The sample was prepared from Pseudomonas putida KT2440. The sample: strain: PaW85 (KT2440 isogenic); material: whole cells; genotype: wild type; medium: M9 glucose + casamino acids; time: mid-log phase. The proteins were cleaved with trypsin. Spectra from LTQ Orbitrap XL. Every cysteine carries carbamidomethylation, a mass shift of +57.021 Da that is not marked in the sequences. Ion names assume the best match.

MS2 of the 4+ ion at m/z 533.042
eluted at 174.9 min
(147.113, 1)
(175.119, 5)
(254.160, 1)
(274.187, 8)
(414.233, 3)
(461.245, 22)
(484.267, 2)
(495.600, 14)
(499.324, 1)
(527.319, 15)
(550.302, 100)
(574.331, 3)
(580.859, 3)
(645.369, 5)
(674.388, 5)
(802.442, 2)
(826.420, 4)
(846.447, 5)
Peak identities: 175.119 -> y1+ +R | 274.187 -> y2+ +V | 846.447 -> y7+ | 550.302 -> y9++ +PR | 414.233 -> b4+ | 527.319 -> b5+ +L | 674.388 -> b6+ +F | 802.442 -> b7+ +Q | 499.324 -> a5+ | 254.160 -> int PR
Best candidate: KGDLLFQIDPRPFQAEVR
Confidence: strong
Modifications: none | Monoisotopic mass: 2128.1429 Da | Explained intensity: 73% | Bond coverage: 8 of 17 | Neutral mass: 2128.139 Da | Residues the ladder does not order: K1-L4, I8-D9, P10-R11, P12-E16